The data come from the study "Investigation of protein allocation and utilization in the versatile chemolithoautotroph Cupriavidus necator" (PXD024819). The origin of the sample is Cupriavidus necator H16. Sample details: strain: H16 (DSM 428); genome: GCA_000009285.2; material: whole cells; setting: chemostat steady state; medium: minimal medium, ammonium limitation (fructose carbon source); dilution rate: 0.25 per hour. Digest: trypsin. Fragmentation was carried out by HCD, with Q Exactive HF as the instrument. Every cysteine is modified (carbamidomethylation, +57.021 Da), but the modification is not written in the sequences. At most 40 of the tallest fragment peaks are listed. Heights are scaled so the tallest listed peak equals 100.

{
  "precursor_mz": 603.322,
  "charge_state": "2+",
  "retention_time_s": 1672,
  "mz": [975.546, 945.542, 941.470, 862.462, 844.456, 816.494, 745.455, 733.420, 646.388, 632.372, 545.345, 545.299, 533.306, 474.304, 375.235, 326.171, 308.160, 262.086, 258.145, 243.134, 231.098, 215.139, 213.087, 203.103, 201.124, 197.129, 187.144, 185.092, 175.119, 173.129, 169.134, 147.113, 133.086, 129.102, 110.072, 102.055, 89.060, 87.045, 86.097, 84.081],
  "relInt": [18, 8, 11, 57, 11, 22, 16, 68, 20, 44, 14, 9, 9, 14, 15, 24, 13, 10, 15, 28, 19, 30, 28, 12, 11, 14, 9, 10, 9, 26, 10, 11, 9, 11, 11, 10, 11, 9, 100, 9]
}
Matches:
#1 ETIETSAVVTR (99%)
PTMs: none | Chemical formula: C50H88N14O20 | Theoretical neutral mass: 1204.6299 Da | Bonds covered: 8 of 10 | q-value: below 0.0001 | Source protein: Protein nucleotidyltransferase YdiU (ydiU, Q0KBH1) | Organism: Cupriavidus necator | Order taken from the database: E1-T2, V9-T10
Fragment matches: imm. L/I (86.10), a1 (102.06), internal VT-CO (173.13), y1 (175.12), internal TI-CO (187.14), internal TI-H2O (197.13), internal VT (201.12), a2 (203.10), b2-H2O (213.09), internal TI (215.14), b2 (231.10), internal IE (243.13), internal SAV (258.15), b3-H2O (326.17), y3 (375.24), y4 (474.30), y5 (545.35), y6 (632.37), y7 (733.42), y8-H2O (844.46), y8 (862.46), y9 (975.55)